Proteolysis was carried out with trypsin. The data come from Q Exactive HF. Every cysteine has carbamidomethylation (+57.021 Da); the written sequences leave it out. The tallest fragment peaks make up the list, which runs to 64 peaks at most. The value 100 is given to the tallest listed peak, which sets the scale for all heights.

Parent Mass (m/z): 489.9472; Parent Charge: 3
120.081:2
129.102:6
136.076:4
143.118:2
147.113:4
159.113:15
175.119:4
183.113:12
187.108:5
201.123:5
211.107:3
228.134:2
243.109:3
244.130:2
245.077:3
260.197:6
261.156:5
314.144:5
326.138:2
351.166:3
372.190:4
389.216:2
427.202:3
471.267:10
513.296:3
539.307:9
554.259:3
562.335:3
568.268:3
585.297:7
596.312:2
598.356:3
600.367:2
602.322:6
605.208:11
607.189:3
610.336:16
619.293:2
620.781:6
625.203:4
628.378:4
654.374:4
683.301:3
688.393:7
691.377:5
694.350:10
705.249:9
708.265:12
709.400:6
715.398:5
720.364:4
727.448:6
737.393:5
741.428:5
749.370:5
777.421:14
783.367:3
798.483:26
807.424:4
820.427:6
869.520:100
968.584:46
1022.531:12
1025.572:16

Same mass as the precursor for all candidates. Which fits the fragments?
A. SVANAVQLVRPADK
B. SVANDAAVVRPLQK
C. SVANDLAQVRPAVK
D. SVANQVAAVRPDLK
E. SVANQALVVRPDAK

The answer is D, SVANQVAAVRPDLK. Matching b and y ions: 4 for A, 3 for B, 4 for C, 9 for D and 4 for E.

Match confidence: very strong
Annotation: 129.102 is y1-H2O | 147.113 is y1 | 159.113 is a2 | 187.108 is b2 | 228.134 is int(QV) | 243.109 is int(NQ) | 260.197 is y2 | 314.144 is int(ANQ) | 372.190 is b4 | 596.312 is b12-NH3^2 | 628.378 is y5 | 727.448 is y6 | 798.483 is y7 | 869.520 is y8 | 968.584 is y9